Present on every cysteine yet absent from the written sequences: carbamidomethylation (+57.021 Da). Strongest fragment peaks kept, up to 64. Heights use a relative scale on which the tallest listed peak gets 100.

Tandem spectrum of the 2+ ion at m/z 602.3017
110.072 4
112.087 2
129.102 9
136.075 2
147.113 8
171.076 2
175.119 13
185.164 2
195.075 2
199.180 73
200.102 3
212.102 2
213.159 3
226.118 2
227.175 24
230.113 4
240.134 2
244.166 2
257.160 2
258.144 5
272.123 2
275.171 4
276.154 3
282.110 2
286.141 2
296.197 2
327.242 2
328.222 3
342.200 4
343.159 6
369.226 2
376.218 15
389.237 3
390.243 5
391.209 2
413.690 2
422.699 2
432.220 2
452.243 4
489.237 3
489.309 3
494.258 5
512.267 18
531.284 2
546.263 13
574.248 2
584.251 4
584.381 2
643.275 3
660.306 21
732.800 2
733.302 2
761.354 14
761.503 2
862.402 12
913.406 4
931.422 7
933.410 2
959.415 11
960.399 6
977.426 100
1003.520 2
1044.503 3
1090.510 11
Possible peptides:
  IIS[Formyl]TTNGGQER: very likely
Modified residues: formylation on S3
Monoisotopic mass: 1202.5891 Da
Precursor mass error: -0.2 ppm
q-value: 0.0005
From protein: Amine oxidase [flavin-containing] B (Maob, Q8BW75)
Protein positions: 198-208
Species: Mus musculus
Residues the ladder does not order: Q9-E10
Peaks accounted for: imm(R-NH3) (112.087) | y1 (175.119) | a2 (199.180) | b2 (227.175) | b3 (342.200) | y8-H2O²⁺ (422.699) | y3 (432.220) | y4 (489.237) | y5 (546.263) | y6-NH3 (643.275) | y6 (660.306) | y7 (761.354) | y8 (862.402) | y9-H2O (959.415) | y9-NH3 (960.399) | y9 (977.426) | y10 (1090.510)

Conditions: Taxon: Mus musculus. The sample: genotype: wild type; material: heart; extract: integral membrane fraction (carbonate-extracted); time: adult. The proteins underwent trypsin digestion.